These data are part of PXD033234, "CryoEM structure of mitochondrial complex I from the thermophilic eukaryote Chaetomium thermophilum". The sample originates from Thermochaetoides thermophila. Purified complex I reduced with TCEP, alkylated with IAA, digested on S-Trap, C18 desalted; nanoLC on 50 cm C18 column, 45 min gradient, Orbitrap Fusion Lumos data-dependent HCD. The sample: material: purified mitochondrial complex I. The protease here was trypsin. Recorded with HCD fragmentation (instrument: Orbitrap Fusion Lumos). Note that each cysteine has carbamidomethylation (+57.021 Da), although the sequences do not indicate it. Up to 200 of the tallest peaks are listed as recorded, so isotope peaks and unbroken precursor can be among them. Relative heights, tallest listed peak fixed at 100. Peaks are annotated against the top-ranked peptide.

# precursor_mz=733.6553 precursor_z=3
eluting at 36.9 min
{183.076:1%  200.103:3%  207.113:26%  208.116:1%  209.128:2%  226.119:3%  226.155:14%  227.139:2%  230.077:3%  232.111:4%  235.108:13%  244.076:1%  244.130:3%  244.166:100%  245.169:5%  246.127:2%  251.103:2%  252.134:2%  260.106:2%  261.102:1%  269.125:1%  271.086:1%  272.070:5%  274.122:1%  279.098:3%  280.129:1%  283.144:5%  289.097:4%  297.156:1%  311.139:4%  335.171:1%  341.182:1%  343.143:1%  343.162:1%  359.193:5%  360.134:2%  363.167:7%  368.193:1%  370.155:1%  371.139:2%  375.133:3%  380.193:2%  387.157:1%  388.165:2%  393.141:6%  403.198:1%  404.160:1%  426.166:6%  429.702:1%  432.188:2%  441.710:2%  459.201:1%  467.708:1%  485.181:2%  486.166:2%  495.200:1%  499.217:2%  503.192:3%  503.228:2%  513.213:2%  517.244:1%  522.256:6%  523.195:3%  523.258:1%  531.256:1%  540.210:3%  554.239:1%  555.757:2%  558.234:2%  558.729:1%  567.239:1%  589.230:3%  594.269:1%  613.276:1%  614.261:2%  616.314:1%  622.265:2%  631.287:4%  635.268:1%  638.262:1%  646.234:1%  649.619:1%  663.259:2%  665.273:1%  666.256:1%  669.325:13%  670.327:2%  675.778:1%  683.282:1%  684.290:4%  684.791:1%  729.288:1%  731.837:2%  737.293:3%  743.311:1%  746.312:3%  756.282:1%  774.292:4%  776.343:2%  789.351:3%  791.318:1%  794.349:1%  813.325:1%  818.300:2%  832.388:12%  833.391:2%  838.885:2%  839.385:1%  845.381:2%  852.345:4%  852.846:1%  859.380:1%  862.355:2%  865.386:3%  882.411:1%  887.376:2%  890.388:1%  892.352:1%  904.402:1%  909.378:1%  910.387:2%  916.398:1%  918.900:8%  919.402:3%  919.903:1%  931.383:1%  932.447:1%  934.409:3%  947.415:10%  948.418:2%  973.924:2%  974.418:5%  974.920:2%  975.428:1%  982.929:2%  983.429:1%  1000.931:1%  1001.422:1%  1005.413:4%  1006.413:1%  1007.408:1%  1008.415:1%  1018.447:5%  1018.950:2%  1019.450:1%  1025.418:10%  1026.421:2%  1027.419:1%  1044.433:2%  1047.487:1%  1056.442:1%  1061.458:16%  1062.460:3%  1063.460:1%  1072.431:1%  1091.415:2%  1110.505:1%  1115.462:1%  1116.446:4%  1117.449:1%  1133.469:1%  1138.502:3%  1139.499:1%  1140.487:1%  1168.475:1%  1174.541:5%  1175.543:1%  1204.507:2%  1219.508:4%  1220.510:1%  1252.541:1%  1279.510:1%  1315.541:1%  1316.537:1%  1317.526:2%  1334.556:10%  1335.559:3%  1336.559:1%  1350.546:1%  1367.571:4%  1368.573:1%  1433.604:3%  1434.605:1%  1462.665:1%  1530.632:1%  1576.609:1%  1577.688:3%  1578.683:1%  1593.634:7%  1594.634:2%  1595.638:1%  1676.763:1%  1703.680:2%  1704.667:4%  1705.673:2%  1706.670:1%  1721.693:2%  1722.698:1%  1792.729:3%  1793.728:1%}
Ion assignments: 244.166 y2; 359.193 y3; 522.256 y4; 669.325 y5; 832.388 y6; 947.415 y7; 1061.458 y8; 1174.541 y9; 1462.665 y11; 731.837 y11++; 1577.688 y12; 789.351 y12++; 1676.763 y13; 838.885 y13++; 918.900 y14++; 982.929 y15++; 1018.447 y16++; 235.108 b2; 363.167 b3; 523.195 b4; 622.265 b5; 737.293 b6; 865.386 b7; 1025.418 b8; 513.213 b8++; 1138.502 b9; 1252.541 b10; 1367.571 b11; 684.290 b11++; 1530.632 b12; 226.155 y2-H2O; 227.139 y2-NH3; 341.182 y3-H2O; 1044.433 y8-NH3; 910.387 y14-NH3++; 973.924 y15-H2O++; 974.418 y15-NH3++; 1007.408 b8-H2O; 1350.546 b11-NH3; 675.778 b11-NH3++; 207.113 a2; 495.200 a4; 594.269 a5; 1110.505 a9; 200.103 int AQ; 230.077 int ND; 232.111 int CV-CO; 244.130 int DK; 246.127 int CI-CO; 251.103 int DY-CO; 260.106 int CV; 261.102 int QC-CO; 274.122 int CI; 279.098 int DY; 283.144 int YF-CO; 289.097 int QC; 311.139 int YF; 343.162 int IND; 360.134 int AQC; 375.133 int CVD; 388.165 int QCV; 393.141 int NDY; 404.160 int DKC; 426.166 int DYF; 459.201 int AQCV; 503.192 int QCVD; 503.228 int CVDK; 517.244 int DKCI; 540.210 int NDYF; 589.230 int DYFY; 208.116 a2 isotope; 245.169 y2 isotope; 523.258 y4 isotope; 670.327 y5 isotope; 684.791 b11++ isotope; 833.391 y6 isotope; 839.385 y13++ isotope; 919.402 y14++ isotope; 919.903 y14++ 2nd isotope; 948.418 y7 isotope; 974.920 y15-NH3++ isotope; 975.428 y15-NH3++ 2nd isotope; 983.429 y15++ isotope; 1008.415 b8-H2O isotope; 1018.950 y16++ isotope; 1019.450 y16++ 2nd isotope; 1026.421 b8 isotope; 1027.419 b8 2nd isotope; 1062.460 y8 isotope; 1063.460 y8 2nd isotope; 1139.499 b9 isotope; 1175.543 y9 isotope; 1368.573 b11 isotope; 1578.683 y12 isotope
Match: YAQCVDKCINDYFYDPK
Confidence: 99%
Other possibilities: none
Modified residues: only the fixed ones; Elemental formula: C98H139N23O31S2; Precursor error: -0.4 ppm; Share of listed intensity explained: 71%; Cleavages seen: 15 of 16; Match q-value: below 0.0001; From protein: Uncharacterized protein (CTHT_0053570, G0SDZ7); Residues: 88-104; Protein's organism: Chaetomium thermophilum